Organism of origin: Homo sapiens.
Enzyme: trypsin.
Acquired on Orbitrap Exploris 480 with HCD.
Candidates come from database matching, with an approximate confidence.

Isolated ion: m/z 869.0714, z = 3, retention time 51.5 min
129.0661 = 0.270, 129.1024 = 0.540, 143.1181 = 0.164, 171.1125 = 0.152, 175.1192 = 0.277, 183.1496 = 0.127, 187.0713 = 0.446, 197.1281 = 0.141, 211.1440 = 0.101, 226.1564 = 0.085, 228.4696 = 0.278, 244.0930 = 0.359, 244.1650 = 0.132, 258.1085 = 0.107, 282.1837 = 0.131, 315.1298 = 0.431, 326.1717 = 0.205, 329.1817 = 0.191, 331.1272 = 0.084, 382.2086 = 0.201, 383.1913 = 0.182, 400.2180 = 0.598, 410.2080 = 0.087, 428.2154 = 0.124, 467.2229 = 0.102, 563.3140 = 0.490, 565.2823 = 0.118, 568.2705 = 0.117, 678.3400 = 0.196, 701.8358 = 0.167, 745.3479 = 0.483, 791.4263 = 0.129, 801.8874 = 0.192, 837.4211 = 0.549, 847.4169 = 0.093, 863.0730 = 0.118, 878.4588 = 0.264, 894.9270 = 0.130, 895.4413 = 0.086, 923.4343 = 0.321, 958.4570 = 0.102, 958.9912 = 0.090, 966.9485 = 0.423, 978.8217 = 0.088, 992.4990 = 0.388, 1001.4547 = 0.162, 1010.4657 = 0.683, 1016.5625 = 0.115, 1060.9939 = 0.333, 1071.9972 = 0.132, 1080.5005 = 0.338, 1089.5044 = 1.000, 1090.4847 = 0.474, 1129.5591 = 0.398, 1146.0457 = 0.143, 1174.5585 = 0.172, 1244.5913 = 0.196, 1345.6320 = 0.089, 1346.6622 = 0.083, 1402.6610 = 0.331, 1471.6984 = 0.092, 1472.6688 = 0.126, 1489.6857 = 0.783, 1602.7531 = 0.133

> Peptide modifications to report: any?
No, nothing to report.

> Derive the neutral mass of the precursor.
In daltons, 2604.192, from (m/z − 1.00728) × 3.

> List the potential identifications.
AGEGLGTSSGDAISGTDHNSLDSSLTR, 99%

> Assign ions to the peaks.
129.07 (b2) | 143.12 (internal GL-CO) | 171.11 (internal GL) | 175.12 (y1) | 187.07 (internal GE) | 244.09 (internal GEG) | 258.11 (b3) | 315.13 (b4) | 329.18 (internal GLGT) | 331.13 (internal SGDA) | 400.22 (a5) | 410.21 (b5-H2O) | 428.22 (b5) | 467.22 (b6-H2O) | 563.31 (y5) | 565.28 (y10(2+)) | 568.27 (b7-H2O) | 678.34 (y6) | 701.84 (y13(2+)) | 745.35 (y14(2+)) | 791.43 (y7) | 801.89 (y15(2+)) | 837.42 (y16(2+)) | 863.07 (parent-H2O(3+)) | 878.46 (y8) | 894.93 (y17(2+)) | 923.43 (y18(2+)) | 966.95 (y19(2+)) | 992.50 (y9) | 1001.45 (y20-H2O(2+)) | 1010.47 (y20(2+)) | 1060.99 (y21(2+)) | 1080.50 (y22-H2O(2+)) | 1089.50 (y22(2+)) | 1129.56 (y10) | 1146.05 (y23(2+)) | 1174.56 (y24(2+)) | 1244.59 (y11) | 1345.63 (y12) | 1402.66 (y13) | 1471.70 (y14-H2O) | 1472.67 (y14-NH3) | 1489.69 (y14) | 1602.75 (y15)